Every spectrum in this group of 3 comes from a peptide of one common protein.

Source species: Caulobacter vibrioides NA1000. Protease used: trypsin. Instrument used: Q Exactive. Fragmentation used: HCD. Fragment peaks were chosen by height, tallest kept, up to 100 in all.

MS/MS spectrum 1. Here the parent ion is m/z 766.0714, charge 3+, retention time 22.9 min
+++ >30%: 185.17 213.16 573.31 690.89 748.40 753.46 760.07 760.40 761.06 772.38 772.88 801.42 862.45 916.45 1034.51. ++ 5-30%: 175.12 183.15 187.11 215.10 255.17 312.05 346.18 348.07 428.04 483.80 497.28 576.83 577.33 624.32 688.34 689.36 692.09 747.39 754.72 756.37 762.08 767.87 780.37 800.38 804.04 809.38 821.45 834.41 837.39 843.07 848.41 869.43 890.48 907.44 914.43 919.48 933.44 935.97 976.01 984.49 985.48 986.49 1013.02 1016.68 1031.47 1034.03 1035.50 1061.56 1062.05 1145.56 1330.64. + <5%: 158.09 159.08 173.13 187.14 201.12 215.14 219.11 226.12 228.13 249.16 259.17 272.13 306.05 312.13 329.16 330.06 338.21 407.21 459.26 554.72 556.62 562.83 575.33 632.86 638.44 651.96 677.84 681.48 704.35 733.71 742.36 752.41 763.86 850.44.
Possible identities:
  VLVGLRDGRGEIDDIDNLGNR: 0.99
Ions assigned: y1 175.12, y3 346.18, y4 459.26, y5 573.31, y6 688.34, y7 801.42, y8 916.45, y9 1031.47, y12 1330.64, y14++ 772.38, b2 213.16, b6 638.44, b7 753.46, b9++ 483.80, b11++ 576.83, b13++ 690.89, b14++ 748.40, b16++ 862.45, b17++ 919.48, b18++ 976.01, b20++ 1061.56, y1-NH3 158.09, y2-NH3 272.13, y3-NH3 329.16, y14-NH3++ 763.86, y18-NH3++ 984.49, y19-NH3++ 1034.03, a2 185.17, p-H2O+++ 760.07, p-NH3+++ 760.40, internal NL 228.13, y14++ 13C 772.88

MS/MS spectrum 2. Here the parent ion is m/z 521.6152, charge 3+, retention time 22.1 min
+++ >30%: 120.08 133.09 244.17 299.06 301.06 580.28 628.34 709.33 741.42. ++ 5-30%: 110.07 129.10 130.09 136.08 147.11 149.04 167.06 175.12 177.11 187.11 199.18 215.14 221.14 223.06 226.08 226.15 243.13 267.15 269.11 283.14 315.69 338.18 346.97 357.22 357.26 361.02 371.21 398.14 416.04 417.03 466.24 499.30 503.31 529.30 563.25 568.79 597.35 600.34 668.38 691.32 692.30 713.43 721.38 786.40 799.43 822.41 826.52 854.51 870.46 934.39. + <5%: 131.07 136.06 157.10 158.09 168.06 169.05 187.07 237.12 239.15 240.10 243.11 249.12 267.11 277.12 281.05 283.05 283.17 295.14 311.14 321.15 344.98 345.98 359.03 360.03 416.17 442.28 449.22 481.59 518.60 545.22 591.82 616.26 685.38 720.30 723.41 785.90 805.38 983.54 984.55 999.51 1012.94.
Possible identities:
  VRSVGELLENQYR: 0.99
Ions assigned: y1 175.12, y2 338.18, y3 466.24, y4 580.28, y5 709.33, y6 822.41, b4 442.28, b5 499.30, b6 628.34, b7 741.42, b7++ 371.21, b8 854.51, b9 983.54, y1-NH3 158.09, y2-NH3 321.15, y3-NH3 449.22, y4-NH3 563.25, y5-H2O 691.32, y5-NH3 692.30, y6-NH3 805.38, b2-NH3 239.15, b2-NH3++ 120.08, b7-H2O 723.41, a6 600.34, a7 713.43, internal VG-CO 129.10, internal VG 157.10, internal GE 187.07, internal SV 187.11, internal EL-CO 215.14, internal NQ 243.11, internal EL 243.13, Imm-Y 136.08, b9 13C 984.55

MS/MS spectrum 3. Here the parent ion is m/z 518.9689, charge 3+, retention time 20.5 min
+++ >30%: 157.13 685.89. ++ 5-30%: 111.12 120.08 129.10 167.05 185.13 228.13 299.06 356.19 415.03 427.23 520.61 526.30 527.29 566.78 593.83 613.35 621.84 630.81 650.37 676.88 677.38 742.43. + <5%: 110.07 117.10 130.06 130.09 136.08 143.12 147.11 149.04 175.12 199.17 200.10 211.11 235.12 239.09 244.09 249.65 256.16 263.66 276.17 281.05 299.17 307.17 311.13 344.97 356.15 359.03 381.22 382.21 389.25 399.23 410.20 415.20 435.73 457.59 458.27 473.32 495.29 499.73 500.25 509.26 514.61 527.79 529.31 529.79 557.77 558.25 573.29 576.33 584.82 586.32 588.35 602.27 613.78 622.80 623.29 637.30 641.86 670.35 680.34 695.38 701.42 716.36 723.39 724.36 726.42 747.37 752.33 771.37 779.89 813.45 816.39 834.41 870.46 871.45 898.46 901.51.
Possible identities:
  ALAIERAEIDRLGK: 0.99
Ions assigned: y1 147.11, y4 473.32, y5 588.35, y6 701.42, y8 901.51, y9++ 529.31, y10++ 593.83, y11++ 650.37, y12++ 685.89, y12+++ 457.59, y13++ 742.43, y13+++ 495.29, b2 185.13, b3 256.16, y1-H2O 129.10, y1-NH3 130.09, y10-H2O++ 584.82, y11-NH3++ 641.86, y12-H2O++ 676.88, y12-NH3++ 677.38, a2 157.13, internal IER-H2O 381.22, internal IER 399.23

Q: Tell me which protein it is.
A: DNA-directed RNA polymerase subunit beta (rpoB, B8GZW7).

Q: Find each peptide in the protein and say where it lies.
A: VLVGLRDGRGEIDDIDNLGNR (439-459), VRSVGELLENQYR (461-473), ALAIERAEIDRLGK (951-964).

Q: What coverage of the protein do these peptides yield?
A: Covered: 48 of 1356 residues = 4%.